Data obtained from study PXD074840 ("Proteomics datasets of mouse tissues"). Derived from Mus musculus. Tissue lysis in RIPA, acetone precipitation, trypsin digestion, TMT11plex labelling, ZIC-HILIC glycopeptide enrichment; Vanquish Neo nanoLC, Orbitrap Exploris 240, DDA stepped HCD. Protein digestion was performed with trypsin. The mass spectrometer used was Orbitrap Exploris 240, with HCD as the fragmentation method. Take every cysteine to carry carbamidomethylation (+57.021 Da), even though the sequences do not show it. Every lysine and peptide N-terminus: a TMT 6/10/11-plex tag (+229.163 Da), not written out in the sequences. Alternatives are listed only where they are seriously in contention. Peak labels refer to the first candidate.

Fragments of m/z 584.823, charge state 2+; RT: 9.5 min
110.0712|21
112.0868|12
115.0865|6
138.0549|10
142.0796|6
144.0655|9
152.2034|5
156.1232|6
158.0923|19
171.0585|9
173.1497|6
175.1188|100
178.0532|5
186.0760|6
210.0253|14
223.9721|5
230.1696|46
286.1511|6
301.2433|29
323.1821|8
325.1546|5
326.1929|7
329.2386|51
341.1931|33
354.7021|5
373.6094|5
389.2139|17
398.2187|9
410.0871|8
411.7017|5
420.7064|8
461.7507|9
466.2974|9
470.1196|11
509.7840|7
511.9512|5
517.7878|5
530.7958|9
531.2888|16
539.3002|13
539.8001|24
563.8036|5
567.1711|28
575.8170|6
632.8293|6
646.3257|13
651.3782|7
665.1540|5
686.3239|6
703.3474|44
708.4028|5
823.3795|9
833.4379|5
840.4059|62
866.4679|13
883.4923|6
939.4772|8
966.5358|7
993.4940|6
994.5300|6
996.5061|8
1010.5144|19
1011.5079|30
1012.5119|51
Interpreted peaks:
175.1188,y1
646.3257,y7
703.3474,y8
840.4059,y9
420.7064,y9++
329.2386,b1
466.2974,b2
651.3782,b5
326.1929,b5++
708.4028,b6
354.7021,b6++
398.2187,b7++
866.4679,b8
994.5300,b9
158.0923,y1-NH3
286.1511,y2-NH3
686.3239,y8-NH3
823.3795,y9-NH3
411.7017,y9-H2O++
389.2139,b7-H2O++
301.2433,a1
966.5358,a9
575.8170,p-H2O++
110.0712,imm H
112.0868,imm R-NH3
230.1696,intact tag
Peptide call: VHGGAGSAQR
Probability: 99%
Modified residues: only the fixed ones
Formula: C45[13C]4H82N17[15N]O15
Calculated monoisotopic mass: 1167.6312 Da
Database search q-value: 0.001
Protein match: PDZ and LIM domain protein 3 (Pdlim3, O70209)
Residues: 233-242
Taxon: Mus musculus
Neutral mass: 1167.631 Da